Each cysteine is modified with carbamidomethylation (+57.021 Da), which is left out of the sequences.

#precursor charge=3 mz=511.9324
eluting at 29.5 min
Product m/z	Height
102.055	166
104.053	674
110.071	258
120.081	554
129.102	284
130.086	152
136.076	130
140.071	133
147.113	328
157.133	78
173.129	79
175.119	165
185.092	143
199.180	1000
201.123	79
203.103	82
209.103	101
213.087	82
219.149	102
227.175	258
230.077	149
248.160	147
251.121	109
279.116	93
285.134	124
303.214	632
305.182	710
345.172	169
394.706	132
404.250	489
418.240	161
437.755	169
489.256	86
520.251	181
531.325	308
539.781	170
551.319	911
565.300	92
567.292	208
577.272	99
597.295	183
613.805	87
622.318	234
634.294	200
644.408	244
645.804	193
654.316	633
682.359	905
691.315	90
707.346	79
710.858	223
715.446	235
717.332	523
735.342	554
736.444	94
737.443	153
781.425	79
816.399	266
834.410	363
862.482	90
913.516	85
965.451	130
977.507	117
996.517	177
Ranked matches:
* ETVAHGGTVMFVGTK (confidence 90%)
Calculated mass: 1532.7657 Da
Precursor error: +6.3 ppm
Bonds covered: 9 of 14
Protein match: Small ribosomal subunit protein uS2 (rpsB, A0A2A2UDX2)
Residues: 59-73
Taxon: Streptomyces albidoflavus
Observed mass: 1532.775 Da
Residues the ladder does not order: E1-A4, G6-T8
Peak annotations:
147.11 → y1
248.16 → y2
305.18 → y3
404.25 → y4
551.32 → y5
682.36 → y6
781.43 → y7
996.52 → y10
567.29 → y11++
129.10 → y1-H2O
130.09 → y1-NH3
213.09 → b2-H2O
520.25 → b5-H2O
577.27 → b6-H2O
634.29 → b7-H2O
735.34 → b8-H2O
834.41 → b9-H2O
965.45 → b10-H2O
102.06 → a1
203.10 → a2
173.13 → int. TV-CO
201.12 → int. TV
209.10 → int. AH
251.12 → int. MF-CO
279.12 → int. MF
104.05 → imm M
110.07 → imm H
120.08 → imm F

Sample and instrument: Digestion: trypsin. Run on Orbitrap Exploris 480, fragmented with HCD.